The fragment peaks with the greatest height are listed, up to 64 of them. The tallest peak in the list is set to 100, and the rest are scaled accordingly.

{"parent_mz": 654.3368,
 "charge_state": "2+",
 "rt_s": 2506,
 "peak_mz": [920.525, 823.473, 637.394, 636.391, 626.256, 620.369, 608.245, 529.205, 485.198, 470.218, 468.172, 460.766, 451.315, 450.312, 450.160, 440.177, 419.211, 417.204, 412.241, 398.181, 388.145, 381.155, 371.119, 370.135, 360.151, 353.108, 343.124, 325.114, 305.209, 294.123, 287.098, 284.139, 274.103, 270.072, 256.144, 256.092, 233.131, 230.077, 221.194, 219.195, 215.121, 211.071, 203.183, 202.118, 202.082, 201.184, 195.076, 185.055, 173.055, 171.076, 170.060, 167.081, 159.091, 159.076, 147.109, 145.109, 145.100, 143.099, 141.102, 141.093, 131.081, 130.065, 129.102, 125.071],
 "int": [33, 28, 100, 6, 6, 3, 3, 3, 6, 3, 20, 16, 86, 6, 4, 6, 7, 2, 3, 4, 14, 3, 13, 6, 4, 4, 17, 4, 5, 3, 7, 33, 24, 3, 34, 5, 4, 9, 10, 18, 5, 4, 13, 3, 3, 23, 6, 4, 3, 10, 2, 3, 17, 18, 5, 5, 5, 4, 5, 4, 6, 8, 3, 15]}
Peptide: TGDNPWWK(+304.21) (confident, 99%)
Mods: an iTRAQ 8-plex tag on K8 | Molecular formula: C54[13C]7H86N15[15N]O16 | Precursor error: -1.7 ppm | Share of listed intensity explained: 68% | Cleavages seen: 6 of 7 | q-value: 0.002 | Precursor neutral mass: 1306.659 Da | Stretches of unproven order: T1-G2
Peaks accounted for: 131.081 -> a2 | 159.076 -> b2 | 159.091 -> immonium W | 173.055 -> GD internal | 202.082 -> DN-CO internal | 230.077 -> DN internal | 256.092 -> b3-H2O | 256.144 -> PW-CO internal | 274.103 -> b3 | 284.139 -> PW internal | 287.098 -> GDN internal | 305.209 -> whole tag | 360.151 -> a4 | 370.135 -> b4-H2O | 371.119 -> b4-NH3 | 388.145 -> b4 | 398.181 -> NPW internal | 451.315 -> y1 | 460.766 -> y4++ | 468.172 -> b5-NH3 | 470.218 -> PWW internal | 485.198 -> b5 | 620.369 -> y2-NH3 | 637.394 -> y2 | 823.473 -> y3 | 920.525 -> y4

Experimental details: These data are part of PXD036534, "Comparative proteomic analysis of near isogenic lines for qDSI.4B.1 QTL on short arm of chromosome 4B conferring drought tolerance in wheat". In terms of species, the sample is from Triticum aestivum. Near-isogenic wheat lines differing at the drought tolerance QTL qDSI.4B.1 on chromosome 4BS (tolerant versus susceptible isolines) were grown under well-watered or drought stress conditions, and flag leaves were sampled 7 days after anthesis. Leaf proteomes were compared by iTRAQ 8-plex labelling to find proteins behind the tolerance, with three biological replicates. Digestion was done with trypsin. Analysis was carried out on Q Exactive HF.